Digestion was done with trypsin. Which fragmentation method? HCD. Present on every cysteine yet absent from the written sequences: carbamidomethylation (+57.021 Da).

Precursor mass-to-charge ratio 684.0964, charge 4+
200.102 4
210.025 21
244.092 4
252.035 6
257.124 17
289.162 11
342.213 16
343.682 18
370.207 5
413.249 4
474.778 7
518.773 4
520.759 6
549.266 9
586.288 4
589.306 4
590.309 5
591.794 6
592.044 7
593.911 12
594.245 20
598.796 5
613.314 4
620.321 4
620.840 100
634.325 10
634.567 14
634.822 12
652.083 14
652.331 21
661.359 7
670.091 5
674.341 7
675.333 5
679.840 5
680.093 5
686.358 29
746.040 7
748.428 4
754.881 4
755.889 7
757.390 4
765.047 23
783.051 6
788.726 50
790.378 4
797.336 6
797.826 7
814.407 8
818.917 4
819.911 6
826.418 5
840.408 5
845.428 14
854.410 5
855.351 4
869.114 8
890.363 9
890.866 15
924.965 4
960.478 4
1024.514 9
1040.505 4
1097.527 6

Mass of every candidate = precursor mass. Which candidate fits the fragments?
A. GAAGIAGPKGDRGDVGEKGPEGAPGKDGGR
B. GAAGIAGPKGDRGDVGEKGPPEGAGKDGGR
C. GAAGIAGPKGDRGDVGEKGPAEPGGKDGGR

It is A, GAAGIAGPKGDRGDVGEKGPEGAPGKDGGR. b and y ion matches: 25 for A, 19 for B and 19 for C.

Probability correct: 0.99
Ion assignments:
289.162 → y3 +GGR
589.306 → y6 +GKD
686.358 → y7 +P
343.682 → y7^2
757.390 → y8 +A
814.407 → y9 +G
1040.505 → y11 +PE
520.759 → y11^2
1097.527 → y12 +G
549.266 → y12^2
613.314 → y13^2 +K
755.889 → y16^2 +VGE
746.040 → y23^3
765.047 → y24^3 +G
788.726 → y25^3 +A
826.418 → y26^3 +I
845.428 → y27^3 +G
634.325 → y27^4
869.114 → y28^3 +A
652.083 → y28^4
200.102 → b3 +GAA
257.124 → b4 +G
370.207 → b5 +I
754.881 → b17^2
818.917 → b18^2 +K
960.478 → b21^2 +GPE
1024.514 → b23^2 +GA
342.213 → a5
679.840 → p-NH3^4
652.331 → y28^4 iso1
680.093 → p-NH3^4 iso1